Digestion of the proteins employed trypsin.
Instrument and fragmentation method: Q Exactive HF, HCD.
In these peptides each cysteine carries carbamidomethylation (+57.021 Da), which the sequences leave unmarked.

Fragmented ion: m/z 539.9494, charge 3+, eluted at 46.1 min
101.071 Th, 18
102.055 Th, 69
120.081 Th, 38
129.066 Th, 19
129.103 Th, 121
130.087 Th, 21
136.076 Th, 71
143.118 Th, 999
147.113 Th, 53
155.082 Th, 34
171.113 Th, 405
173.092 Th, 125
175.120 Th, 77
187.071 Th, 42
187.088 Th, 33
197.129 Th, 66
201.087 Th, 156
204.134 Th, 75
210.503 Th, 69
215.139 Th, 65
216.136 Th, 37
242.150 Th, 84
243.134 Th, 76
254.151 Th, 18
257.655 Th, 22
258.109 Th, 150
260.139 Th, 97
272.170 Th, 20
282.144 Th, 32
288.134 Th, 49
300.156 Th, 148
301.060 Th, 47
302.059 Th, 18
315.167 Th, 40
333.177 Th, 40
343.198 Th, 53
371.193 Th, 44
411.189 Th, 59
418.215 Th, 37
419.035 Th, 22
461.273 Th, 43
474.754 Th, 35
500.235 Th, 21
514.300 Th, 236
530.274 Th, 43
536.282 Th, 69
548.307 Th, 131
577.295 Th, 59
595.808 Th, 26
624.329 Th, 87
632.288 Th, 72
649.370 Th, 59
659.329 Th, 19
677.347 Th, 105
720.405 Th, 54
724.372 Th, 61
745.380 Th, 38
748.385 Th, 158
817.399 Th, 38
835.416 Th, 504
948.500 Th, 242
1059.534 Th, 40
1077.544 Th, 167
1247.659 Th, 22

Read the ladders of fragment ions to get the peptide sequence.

The precursor m/z of 539.9494 at charge 3+ translates to a neutral mass of 1616.826 Da.

In the y series, reading runs from the C-terminus and begins at water plus a proton (19.018):
y1 147.113: +128.095 = K
y2 204.134: +57.021 = G
y3 333.177: +129.043 = E
y4 461.273: +128.096 = K
y5 548.307: +87.034 = S
y6 677.347: +129.040 = E
y7 748.385: +71.038 = A
y8 835.416: +87.031 = S
y9 948.500: +113.084 = L/I
y10 1077.544: +129.044 = E
y12 1247.659: +170.115 = a gap that could be A + V, or G + L/I
From the final y ion to the whole peptide (MH+): 370.17 = unidentified residues

Series: b; read from: N-terminus; start: a proton (1.007):
b2 171.113: +170.106 = a gap that could be A + V, or G + L/I
b3 242.150: +71.037 = A
b4 371.193: +129.043 = E

From these steps alone: (170.106 Da)AE(170.115 Da)ELSAESKEGK. I and L are not distinguished.

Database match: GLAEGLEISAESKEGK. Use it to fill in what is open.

GL weighs 170.106, for the gap of 170.106.
GL weighs 170.106, for the gap of 170.115.
Whole peptide: calculated 1616.826 Da, measured 1616.826.

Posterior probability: 99%
Fragment ions:
102.06: Imm-E
129.10: y1-H2O
130.09: y1-NH3
143.12: a2
147.11: y1
171.11: b2
173.09: internal-AE-CO
187.07: internal-EG
201.09: internal-AE
204.13: y2
215.14: internal-LE-CO
216.14: internal-SK
242.15: b3
243.13: internal-LE
258.11: internal-AEG
282.14: internal-EGL-H2O
300.16: internal-EGL
315.17: y3-H2O
333.18: y3
343.20: a4
371.19: b4
418.22: y8^2+
461.27: y4
474.75: y9^2+
530.27: y10-H2O^2+
548.31: y5
624.33: y12^2+
677.35: y6
724.37: y14^2+
748.39: y7
817.40: y8-H2O
835.42: y8
948.50: y9
1059.53: y10-H2O
1077.54: y10
1247.66: y12